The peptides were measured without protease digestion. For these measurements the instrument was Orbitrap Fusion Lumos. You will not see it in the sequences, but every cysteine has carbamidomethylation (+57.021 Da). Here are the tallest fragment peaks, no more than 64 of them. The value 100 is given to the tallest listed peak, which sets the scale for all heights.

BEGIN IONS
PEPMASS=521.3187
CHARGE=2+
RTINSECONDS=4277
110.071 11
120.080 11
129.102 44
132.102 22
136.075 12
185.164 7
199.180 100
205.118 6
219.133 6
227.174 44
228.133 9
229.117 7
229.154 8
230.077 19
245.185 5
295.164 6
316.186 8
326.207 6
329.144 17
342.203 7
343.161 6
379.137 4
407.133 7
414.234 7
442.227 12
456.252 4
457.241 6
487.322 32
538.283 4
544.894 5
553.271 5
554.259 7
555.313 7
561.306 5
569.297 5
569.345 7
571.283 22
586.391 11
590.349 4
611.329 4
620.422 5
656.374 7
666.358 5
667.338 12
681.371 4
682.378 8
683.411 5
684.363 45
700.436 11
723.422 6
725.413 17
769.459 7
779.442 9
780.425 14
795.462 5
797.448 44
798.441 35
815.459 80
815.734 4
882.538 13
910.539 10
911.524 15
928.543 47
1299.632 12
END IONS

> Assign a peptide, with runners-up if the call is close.
ILDNVKNLL
Certainty: 0.99

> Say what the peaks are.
[(132.10, "y1"), (199.18, "a2"), (227.17, "b2"), (228.13, "internal NL"), (229.12, "internal LD"), (230.08, "internal DN"), (245.19, "y2"), (329.14, "internal DNV"), (342.20, "b3"), (343.16, "internal LDN"), (442.23, "internal LDNV"), (457.24, "internal DNVK"), (487.32, "y4"), (538.28, "b5-NH3"), (555.31, "b5"), (586.39, "y5"), (683.41, "b6"), (700.44, "y6"), (769.46, "a7"), (779.44, "b7-H2O"), (780.43, "b7-NH3"), (797.45, "b7"), (798.44, "y7-NH3"), (815.46, "y7"), (882.54, "a8"), (910.54, "b8"), (911.52, "y8-NH3"), (928.54, "y8")]

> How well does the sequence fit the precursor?
Against the calculated m/z of 521.3188, the error is -0.1 ppm.